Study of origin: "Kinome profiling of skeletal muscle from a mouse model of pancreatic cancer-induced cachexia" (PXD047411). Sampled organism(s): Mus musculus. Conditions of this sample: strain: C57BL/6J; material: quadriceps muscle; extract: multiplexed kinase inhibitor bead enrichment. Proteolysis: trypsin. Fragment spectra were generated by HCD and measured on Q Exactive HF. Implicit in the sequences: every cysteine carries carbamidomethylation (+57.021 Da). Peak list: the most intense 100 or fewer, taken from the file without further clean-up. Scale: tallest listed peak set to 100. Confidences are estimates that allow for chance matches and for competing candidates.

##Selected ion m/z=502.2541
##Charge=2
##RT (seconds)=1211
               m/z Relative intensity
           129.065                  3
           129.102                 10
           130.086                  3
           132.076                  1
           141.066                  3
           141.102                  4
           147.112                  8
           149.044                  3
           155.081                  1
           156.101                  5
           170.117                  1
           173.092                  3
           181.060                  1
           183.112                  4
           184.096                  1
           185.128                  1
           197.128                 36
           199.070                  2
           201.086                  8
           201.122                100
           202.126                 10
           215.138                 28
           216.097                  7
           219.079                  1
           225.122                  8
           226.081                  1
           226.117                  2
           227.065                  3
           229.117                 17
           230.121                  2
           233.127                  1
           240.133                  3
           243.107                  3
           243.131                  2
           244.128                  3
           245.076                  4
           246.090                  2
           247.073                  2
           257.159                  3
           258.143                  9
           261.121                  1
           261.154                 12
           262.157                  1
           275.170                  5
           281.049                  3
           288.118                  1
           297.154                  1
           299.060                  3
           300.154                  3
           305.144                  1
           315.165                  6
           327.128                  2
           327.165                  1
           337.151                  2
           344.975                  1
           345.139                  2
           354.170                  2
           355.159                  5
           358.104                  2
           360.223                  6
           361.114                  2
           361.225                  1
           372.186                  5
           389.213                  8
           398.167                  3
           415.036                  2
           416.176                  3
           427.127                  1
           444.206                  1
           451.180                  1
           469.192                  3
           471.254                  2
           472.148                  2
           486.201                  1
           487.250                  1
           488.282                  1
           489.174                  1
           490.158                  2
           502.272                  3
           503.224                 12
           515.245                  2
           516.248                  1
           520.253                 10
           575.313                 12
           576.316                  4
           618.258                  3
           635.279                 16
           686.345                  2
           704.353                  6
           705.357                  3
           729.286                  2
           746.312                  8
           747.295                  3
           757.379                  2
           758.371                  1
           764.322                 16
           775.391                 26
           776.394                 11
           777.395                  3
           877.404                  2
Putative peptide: DIAESQVNK (confident)
Modified residues: none
Intensity explained: 47%
Precursor neutral mass: 1002.494 Da
Termini: one end was not made by the enzyme
Residues whose order the peaks leave open: D1-I2
Fragment ions: 147.112: y(1), 261.154: y(2), 360.223: y(3), 488.282: y(4), 575.313: y(5), 704.353: y(6), 775.391: y(7), 229.117: b(2), 300.154: b(3), 129.102: y(1)-H2O, 130.086: y(1)-NH3, 244.128: y(2)-NH3, 471.254: y(4)-NH3, 686.345: y(6)-H2O, 757.379: y(7)-H2O, 758.371: y(7)-NH3, 201.122: a(2), 288.118: internal AES, 297.154: internal SQV-H2O, 315.165: internal SQV, 327.128: internal ESQ-H2O, 345.139: internal ESQ, 416.176: internal AESQ, 444.206: internal ESQV, 202.126: a(2) iso1, 230.121: b(2) iso1, 262.157: y(2) iso1, 361.225: y(3) iso1, 576.316: y(5) iso1, 705.357: y(6) iso1, 776.394: y(7) iso1, 777.395: y(7) iso2